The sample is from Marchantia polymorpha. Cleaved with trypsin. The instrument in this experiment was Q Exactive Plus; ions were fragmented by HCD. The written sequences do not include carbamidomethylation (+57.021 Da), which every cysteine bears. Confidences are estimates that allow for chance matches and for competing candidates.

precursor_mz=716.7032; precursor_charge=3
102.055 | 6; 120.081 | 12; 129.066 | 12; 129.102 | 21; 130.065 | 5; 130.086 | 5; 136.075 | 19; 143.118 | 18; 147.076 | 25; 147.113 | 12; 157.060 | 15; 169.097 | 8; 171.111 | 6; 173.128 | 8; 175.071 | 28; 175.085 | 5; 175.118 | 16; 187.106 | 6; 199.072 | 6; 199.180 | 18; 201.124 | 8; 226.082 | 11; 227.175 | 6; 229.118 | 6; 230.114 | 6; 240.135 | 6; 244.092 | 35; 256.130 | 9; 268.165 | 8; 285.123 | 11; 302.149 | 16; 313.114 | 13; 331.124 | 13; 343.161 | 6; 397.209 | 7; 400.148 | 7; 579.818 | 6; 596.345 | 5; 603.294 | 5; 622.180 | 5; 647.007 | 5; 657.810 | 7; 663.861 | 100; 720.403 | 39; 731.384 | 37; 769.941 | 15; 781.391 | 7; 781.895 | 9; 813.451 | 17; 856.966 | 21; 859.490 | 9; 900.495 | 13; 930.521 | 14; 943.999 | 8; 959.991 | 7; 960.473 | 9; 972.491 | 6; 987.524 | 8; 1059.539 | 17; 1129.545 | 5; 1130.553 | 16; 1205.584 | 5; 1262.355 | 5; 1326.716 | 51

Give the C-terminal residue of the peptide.
R, that is, arginine.

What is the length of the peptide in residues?
Its length is 22 residues.

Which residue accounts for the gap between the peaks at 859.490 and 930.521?
The gap equals 71.031 and corresponds to alanine (A), which has a residue mass of 71.037.

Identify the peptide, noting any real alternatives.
{"SSSSSSSVLPAVEAKPMGTGLR": "near certain"}

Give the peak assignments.
Imm-E = 102.055, int AV-CO = 143.118, a2 = 147.076, b2-H2O = 157.060, int PA = 169.097, int AV = 171.111, b2 = 175.071, y1 = 175.118, int SV = 187.106, int VE-CO = 201.124, int VE = 229.118, b3-H2O = 244.092, int PAV = 268.165, b4-H2O = 331.124, int PAVE = 397.209, y11 2+ = 579.818, y13 2+ = 663.861, y14 2+ = 720.403, y7 = 731.384, y15 2+ = 769.941, y16 2+ = 813.451, y17 2+ = 856.966, y8 = 859.490, y18 2+ = 900.495, y9 = 930.521, y19 2+ = 943.999, y20 2+ = 987.524, y13 = 1326.716